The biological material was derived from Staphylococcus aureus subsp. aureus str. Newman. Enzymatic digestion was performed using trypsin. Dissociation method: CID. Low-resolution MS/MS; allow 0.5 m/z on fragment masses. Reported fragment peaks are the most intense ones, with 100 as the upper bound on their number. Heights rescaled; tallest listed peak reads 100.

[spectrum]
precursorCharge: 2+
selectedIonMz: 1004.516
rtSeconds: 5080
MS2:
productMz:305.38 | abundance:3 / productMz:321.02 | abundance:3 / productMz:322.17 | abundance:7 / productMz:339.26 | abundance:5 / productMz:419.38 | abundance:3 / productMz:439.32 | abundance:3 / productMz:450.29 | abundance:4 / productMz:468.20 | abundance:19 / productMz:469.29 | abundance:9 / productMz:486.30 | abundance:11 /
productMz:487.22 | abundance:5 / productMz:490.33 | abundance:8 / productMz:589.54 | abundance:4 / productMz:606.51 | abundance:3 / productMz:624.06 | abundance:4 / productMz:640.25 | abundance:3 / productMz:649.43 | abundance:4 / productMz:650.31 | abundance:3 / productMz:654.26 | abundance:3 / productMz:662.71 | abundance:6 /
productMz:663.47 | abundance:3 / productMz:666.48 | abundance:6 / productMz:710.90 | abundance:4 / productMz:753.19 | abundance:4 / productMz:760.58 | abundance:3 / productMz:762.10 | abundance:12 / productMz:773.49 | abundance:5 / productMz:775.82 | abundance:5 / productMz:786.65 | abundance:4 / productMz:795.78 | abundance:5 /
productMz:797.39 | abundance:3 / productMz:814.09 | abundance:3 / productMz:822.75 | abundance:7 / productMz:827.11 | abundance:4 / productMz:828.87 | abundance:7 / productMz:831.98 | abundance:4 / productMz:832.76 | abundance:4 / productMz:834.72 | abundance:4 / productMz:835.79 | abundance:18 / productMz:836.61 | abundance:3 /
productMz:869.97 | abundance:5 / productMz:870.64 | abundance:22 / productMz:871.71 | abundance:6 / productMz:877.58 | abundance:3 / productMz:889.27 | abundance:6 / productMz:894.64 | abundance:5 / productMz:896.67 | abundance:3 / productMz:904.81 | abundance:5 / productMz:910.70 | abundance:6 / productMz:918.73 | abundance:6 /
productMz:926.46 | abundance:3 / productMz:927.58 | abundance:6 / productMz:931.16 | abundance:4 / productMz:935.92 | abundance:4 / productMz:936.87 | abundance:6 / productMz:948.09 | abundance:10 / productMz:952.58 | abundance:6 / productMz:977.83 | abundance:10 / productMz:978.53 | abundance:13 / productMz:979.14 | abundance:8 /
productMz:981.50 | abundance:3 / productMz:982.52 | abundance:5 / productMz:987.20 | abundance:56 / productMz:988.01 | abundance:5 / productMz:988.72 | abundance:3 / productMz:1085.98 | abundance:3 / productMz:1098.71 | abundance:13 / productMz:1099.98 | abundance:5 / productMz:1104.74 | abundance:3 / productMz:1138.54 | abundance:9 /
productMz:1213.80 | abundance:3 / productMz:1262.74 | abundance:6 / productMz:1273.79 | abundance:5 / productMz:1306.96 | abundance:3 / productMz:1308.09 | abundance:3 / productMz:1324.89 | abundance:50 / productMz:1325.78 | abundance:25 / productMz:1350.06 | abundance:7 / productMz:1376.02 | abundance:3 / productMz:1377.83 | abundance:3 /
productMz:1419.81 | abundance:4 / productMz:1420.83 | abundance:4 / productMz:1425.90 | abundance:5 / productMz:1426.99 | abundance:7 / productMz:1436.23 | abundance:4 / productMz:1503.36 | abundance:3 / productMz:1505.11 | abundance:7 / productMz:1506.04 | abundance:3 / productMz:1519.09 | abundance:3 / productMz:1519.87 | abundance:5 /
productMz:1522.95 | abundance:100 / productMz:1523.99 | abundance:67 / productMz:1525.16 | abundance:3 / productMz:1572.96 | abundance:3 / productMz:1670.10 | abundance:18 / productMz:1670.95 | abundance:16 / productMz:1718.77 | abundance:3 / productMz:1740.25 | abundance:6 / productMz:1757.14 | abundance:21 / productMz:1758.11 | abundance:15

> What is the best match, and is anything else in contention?
NHSFPTPEVEPAIVAYTK[Label:13C(6)15N(2)]
Confidence in the match: firm

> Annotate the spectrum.
419.38 [y3]; 490.33 [y4]; 589.54 [y5]; 773.49 [y7]; 870.64 [y8]; 1098.71 [y10]; 1324.89 [y12]; 1425.90 [y13]; 1522.95 [y14]; 762.10 [y14(2+)]; 1670.10 [y15]; 835.79 [y15(2+)]; 1757.14 [y16]; 339.26 [b3]; 486.30 [b4]; 1138.54 [b10]; 1419.81 [b13]; 322.17 [b3-17]; 468.20 [b4-18]; 666.48 [b6-18]; 1572.96 [b15-17]; 871.71 [y8+i]; 1325.78 [y12+i]; 1420.83 [b13+i]; 1523.99 [y14+i]; 1670.95 [y15+i]; 1758.11 [y16+i]

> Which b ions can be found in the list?
b3, b4, b10 and b13.

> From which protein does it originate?
D-alanine aminotransferase (dat, P63511), residues 100 to 117.

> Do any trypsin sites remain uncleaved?
No missed cleavages.